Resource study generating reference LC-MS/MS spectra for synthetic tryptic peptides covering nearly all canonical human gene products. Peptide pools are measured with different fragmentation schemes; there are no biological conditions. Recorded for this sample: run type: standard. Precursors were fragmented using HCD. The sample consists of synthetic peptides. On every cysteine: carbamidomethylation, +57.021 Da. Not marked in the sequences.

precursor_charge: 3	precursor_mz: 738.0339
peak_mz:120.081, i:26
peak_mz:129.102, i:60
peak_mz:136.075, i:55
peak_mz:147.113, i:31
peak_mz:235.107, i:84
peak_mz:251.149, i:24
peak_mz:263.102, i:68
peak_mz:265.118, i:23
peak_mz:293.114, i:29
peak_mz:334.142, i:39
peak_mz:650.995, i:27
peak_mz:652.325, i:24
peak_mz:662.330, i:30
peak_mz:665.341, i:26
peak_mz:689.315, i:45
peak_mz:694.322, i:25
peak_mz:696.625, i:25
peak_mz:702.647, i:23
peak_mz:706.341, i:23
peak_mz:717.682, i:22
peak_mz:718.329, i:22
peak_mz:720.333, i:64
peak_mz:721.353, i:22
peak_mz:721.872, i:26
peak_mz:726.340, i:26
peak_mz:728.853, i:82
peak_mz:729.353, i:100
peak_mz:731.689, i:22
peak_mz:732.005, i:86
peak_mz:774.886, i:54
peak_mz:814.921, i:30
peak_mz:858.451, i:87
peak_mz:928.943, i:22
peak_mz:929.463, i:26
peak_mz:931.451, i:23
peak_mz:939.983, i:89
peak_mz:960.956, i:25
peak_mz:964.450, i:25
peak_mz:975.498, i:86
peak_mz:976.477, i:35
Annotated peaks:
ion	m/z
y1	147.113
y11^2	665.341
y15^2	858.451
y16^2	939.983
y17^2	975.498
b2	263.102
b3	334.142
y1-H2O	129.102
b16-H2O^2	931.451
a2	235.107
internal-LH	251.149
imm. F	120.081
imm. Y	136.075
Candidate: DFAYSSVLHTHQRVHTGEK, probability 90%
Modifications: none | Molecular formula: C97H146N30O30 | Monoisotopic mass: 2211.0821 Da | Precursor error: -1.0 ppm | Bonds covered: 5 of 18 | Measured neutral mass: 2211.080 Da | Order not fixed by the main ion series: D1-F2, S5-L8, H9-E18